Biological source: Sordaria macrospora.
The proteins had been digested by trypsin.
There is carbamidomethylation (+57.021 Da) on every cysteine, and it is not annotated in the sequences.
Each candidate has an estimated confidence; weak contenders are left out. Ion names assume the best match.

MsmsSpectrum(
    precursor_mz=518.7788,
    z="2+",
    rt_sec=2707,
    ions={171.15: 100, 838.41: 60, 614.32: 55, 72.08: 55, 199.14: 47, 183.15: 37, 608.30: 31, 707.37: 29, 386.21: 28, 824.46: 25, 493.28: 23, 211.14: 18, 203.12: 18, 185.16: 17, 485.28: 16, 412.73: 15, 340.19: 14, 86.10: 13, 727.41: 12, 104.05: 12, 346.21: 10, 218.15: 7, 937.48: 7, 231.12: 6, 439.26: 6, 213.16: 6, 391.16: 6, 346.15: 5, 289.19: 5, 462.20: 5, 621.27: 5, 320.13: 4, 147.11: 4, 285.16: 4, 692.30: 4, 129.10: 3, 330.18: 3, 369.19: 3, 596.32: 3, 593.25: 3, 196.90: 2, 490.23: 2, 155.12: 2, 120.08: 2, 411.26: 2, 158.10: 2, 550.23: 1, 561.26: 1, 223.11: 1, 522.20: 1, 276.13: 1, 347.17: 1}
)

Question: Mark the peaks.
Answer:
mz,ion
171.15,a2
838.41,y8
199.14,b2
608.30,y6
707.37,y7
493.28,y5
203.12,internal VM-CO
104.05,immonium M
346.21,y4
218.15,y2
937.48,y9
231.12,internal VM
391.16,internal DFGA
346.15,internal MVD
289.19,y3
320.13,internal DFG
147.11,y1
129.10,y1-H2O
330.18,b3
120.08,immonium F
276.13,internal FGA
347.17,internal FGAA

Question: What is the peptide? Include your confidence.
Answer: VVMVDFGAAK
Match probability: 99%

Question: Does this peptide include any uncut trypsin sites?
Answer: No, none.

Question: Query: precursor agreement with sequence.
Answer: theoretical_mz=518.7784; error=+0.7 ppm.

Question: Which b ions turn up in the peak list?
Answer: b2 and b3.

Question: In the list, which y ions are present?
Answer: y1, y2, y3, y4, y5, y6, y7, y8 and y9.